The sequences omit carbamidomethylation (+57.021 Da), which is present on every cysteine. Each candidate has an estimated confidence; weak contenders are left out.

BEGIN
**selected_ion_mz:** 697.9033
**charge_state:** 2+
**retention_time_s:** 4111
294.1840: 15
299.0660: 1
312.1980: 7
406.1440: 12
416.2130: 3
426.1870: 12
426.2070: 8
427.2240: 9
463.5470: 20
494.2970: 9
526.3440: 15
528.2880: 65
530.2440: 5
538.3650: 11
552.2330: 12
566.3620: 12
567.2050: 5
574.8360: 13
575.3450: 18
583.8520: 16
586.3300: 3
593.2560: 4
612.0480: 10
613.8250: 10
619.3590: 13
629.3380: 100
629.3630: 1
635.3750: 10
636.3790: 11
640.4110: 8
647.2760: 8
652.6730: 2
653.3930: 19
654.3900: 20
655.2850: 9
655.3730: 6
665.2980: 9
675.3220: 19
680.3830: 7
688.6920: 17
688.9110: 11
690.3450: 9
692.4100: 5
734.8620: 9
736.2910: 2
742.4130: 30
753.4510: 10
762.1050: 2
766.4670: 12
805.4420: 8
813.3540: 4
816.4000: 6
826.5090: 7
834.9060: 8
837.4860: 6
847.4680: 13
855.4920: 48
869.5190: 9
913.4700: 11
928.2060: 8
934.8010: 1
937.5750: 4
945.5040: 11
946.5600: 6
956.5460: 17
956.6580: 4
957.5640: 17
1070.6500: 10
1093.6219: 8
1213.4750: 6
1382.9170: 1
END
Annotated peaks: 629.3380 y(5) | 528.2880 y(4) | 855.4920 y(7) | 742.4130 y(6) | 653.3930 b(6) | 575.3450 y(10)-NH3^2 | 956.5460 y(8) | 583.8520 y(10)^2 | 574.8360 y(10)-H2O^2 | 766.4670 b(7) | 688.9110 prec-H2O^2 | 635.3750 b(6)-H2O | 946.5600 b(9)-H2O | 837.4860 y(7)-H2O
Likeliest peptide: LDPLTLLTPQQR
Chance of being right: 99%
Modifications: none | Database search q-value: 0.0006 | Source protein: Small ribosomal subunit protein uS3 C-terminal domain-containing protein (CHLRE_11g467702v5, A0A2K3D7R0) | Order not shown by the fragments: L1-D2, P3-L4, P9-R12

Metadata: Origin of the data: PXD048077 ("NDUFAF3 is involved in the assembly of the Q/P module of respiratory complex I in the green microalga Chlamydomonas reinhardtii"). The sample was prepared from Chlamydomonas reinhardtii. Recorded for this sample: material: purified mitochondria; extract: immunoprecipitation eluate. The digest was prepared with trypsin. Mass spectrometer: Q Exactive.